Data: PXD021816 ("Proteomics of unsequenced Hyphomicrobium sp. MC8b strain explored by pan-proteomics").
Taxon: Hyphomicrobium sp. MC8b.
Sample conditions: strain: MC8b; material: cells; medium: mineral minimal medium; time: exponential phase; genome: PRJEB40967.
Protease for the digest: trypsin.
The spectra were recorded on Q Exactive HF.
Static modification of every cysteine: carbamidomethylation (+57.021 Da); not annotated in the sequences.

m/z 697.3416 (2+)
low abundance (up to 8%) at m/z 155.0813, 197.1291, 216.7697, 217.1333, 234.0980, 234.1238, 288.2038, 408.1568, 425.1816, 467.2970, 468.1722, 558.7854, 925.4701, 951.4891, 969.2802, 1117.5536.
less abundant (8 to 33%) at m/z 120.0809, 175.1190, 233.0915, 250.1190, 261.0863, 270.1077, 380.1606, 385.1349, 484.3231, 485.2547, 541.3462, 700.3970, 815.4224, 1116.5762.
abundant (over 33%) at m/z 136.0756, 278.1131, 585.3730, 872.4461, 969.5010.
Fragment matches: 175.1190 y1, 288.2038 y2, 484.3231 y4, 585.3730 y5, 700.3970 y6, 815.4224 y7, 872.4461 y8, 969.5010 y9, 485.2547 y9 2+, 1116.5762 y10, 558.7854 y10 2+, 278.1131 b2, 425.1816 b3, 467.2970 y4-NH3, 951.4891 y9-H2O, 261.0863 b2-NH3, 408.1568 b3-NH3, 250.1190 a2, 155.0813 int(PG), 197.1291 int(PV), 270.1077 int(PGD), 385.1349 int(PGDD), 120.0809 imm(F), 136.0756 imm(Y)
Putative peptide: YNFPGDDTPVIR, 0.99
PTMs: none
Chemical formula: C63H92N16O20
Calculated mass: 1392.6674 Da
Precursor error: +0.9 ppm
Cleavages seen: 9 of 11
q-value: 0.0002
Precursor neutral mass: 1392.669 Da
Residues the ladder does not order: Y1-N2, P9-V10